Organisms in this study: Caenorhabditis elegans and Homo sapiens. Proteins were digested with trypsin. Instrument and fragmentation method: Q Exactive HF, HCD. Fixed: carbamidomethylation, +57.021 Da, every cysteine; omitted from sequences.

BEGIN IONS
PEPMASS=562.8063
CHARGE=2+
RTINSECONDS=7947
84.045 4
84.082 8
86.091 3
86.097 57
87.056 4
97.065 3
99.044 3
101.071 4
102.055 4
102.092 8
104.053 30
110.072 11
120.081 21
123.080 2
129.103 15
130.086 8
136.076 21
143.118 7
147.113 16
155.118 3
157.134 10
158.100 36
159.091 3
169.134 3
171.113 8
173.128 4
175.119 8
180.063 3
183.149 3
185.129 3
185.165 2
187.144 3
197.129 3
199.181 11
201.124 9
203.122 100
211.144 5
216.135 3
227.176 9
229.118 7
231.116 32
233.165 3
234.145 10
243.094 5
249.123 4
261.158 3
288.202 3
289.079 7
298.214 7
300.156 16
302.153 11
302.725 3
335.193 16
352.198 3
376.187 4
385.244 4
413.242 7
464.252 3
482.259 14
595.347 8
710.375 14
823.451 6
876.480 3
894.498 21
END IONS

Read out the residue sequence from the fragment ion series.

With a charge of 2+, the precursor at m/z 562.8063 amounts to 1123.598 Da as a neutral molecule.

y series, C-terminal residue first, counted from water plus a proton (19.018):
y1 147.113: +128.095 = K
y2 234.145: +87.032 = S
y3 335.193: +101.048 = T
y4 482.259: +147.066 = F
y5 595.347: +113.088 = L/I
y6 710.375: +115.028 = D
y7 823.451: +113.076 = L/I
y8 894.498: +71.047 = A
Remainder from the last y ion to MH+: 230.11 = possibly E + T, or M + V

Stepping through the b ions from the N-terminus, beginning from a proton (1.007):
b2 231.116: +230.109 = possibly E + T, or M + V
b3 302.153: +71.037 = A

Partial sequence: [gap 230.109]ALDLFTSK. L stands for leucine or isoleucine, which have the same mass.

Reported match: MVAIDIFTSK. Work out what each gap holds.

230.109 Da is MV, whose residues add up to 230.109.
The whole peptide comes to 1123.595 Da, against 1123.598 measured.

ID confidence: 0.99
Fragment assignments:
147.113	y1
234.145	y2
335.193	y3
482.259	y4
595.347	y5
710.375	y6
823.451	y7
894.498	y8
231.116	b2
302.153	b3
129.103	y1-H2O
130.086	y1-NH3
216.135	y2-H2O
464.252	y4-H2O
876.480	y8-H2O
203.122	a2
143.118	int VA-CO
157.134	int AI-CO
171.113	int VA
185.129	int AI
201.124	int ID-CO
229.118	int ID
233.165	int IF-CO
249.123	int FT
261.158	int IF
300.156	int AID
376.187	int DIF
413.242	int AIDI
84.082	imm. K-NH3
86.097	imm. L/I
104.053	imm. M
120.081	imm. F